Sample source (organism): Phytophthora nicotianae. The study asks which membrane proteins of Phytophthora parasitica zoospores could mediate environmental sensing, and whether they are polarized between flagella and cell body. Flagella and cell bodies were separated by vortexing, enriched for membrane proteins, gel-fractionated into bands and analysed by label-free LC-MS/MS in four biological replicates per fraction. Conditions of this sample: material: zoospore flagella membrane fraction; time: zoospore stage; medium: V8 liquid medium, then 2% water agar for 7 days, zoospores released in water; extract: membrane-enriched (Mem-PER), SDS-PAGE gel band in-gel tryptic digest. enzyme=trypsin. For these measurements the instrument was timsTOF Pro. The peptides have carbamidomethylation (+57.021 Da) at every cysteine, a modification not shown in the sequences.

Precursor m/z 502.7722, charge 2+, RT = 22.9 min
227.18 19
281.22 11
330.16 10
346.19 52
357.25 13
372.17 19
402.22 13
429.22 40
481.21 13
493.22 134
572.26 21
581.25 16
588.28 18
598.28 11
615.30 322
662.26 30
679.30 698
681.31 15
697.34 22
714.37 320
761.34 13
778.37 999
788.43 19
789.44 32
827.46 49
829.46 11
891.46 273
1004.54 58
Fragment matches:
- 346.19: y3 +GNR
- 493.22: y4 +M(ox)
- 679.30: y5 +W
- 778.37: y6 +V
- 891.46: y7 +L
- 227.18: b2 +LL
- 615.30: y5-CH4SO
- 714.37: y6-CH4SO
- 827.46: y7-CH4SO
- 1004.54: precursor
Proposed peptide: LLVWM(ox)GNR
Chance of being right: 99%
Other candidates: n/a
PTMs: oxidation on M5
Precursor mass error: +2.5 ppm
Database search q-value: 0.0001
Observed mass: 1003.530 Da